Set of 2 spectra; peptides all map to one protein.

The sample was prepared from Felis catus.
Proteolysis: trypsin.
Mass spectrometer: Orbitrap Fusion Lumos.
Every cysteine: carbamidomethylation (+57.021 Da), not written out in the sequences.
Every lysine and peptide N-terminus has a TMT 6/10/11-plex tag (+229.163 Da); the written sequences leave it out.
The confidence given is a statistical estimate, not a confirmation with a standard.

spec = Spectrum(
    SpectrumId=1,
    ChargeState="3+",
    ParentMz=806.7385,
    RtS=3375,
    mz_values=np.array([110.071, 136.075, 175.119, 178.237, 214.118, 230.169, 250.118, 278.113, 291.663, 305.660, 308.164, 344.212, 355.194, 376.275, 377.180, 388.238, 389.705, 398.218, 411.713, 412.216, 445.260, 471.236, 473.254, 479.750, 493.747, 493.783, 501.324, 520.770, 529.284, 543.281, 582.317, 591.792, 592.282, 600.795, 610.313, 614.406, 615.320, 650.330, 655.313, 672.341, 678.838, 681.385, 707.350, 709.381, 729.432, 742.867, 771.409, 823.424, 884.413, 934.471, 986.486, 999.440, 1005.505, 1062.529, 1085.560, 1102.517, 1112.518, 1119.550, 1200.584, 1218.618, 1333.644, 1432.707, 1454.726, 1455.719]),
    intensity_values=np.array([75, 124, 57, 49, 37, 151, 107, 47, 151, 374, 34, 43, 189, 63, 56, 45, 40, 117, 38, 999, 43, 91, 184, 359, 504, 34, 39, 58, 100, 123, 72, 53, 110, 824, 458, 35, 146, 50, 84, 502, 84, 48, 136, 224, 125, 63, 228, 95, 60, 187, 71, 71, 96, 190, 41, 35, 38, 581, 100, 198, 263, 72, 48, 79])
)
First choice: NEHVNYVDVGGAYVGPTQNR, 99%
Assigned peaks: 175.119 [y1], 615.320 [y5], 308.164 [y5^2], 672.341 [y6], 771.409 [y7], 934.471 [y8], 1005.505 [y9], 1062.529 [y10], 1119.550 [y11], 1218.618 [y12], 1333.644 [y13], 1432.707 [y14], 344.212 [b1], 473.254 [b2], 610.313 [b3], 305.660 [b3^2], 709.381 [b4], 355.194 [b4^2], 823.424 [b5], 412.216 [b5^2], 986.486 [b6], 493.747 [b6^2], 1085.560 [b7], 543.281 [b7^2], 1200.584 [b8], 600.795 [b8^2], 650.330 [b9^2], 678.838 [b10^2], 707.350 [b11^2], 742.867 [b12^2], 655.313 [y6-NH3], 1102.517 [y11-NH3], 591.792 [b8-H2O^2], 592.282 [b8-NH3^2], 445.260 [a2], 582.317 [a3], 681.385 [a4], 214.118 [internal-VN], 250.118 [internal-NY-CO], 278.113 [internal-NY], 377.180 [internal-VNY], 110.071 [H immonium], 136.075 [Y immonium], 230.169 [intact tag]

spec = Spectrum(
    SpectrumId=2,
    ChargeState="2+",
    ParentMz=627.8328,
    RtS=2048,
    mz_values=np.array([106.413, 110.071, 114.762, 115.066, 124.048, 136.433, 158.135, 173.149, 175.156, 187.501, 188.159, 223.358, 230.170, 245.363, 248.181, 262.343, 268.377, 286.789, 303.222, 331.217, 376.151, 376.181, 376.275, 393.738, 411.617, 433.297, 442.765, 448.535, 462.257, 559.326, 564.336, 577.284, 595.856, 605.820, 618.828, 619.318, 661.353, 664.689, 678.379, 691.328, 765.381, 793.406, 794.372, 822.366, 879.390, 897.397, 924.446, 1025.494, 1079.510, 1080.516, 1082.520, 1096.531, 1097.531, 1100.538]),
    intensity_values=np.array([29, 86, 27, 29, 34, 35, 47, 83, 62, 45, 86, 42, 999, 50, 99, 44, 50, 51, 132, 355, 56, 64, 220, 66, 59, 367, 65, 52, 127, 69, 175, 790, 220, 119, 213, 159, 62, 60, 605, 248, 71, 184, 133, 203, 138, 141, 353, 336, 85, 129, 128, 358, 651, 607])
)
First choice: TMDNMGK, 99%
Assigned peaks: 376.275 [y1], 433.297 [y2], 564.336 [y3], 678.379 [y4], 793.406 [y5], 924.446 [y6], 331.217 [b1], 462.257 [b2], 577.284 [b3], 691.328 [b4], 822.366 [b5], 879.390 [b6], 661.353 [y4-NH3], 303.222 [a1], 794.372 [a5], 618.828 [precursor-H2O^2], 619.318 [precursor-NH3^2], 230.170 [intact tag]

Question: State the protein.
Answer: Amine oxidase (MAOA, A0ABI7VU70).

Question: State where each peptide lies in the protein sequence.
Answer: NEHVNYVDVGGAYVGPTQNR (656-675), TMDNMGK (729-735).

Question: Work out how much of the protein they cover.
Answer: Coverage by residue: 27 of 1178 (2%).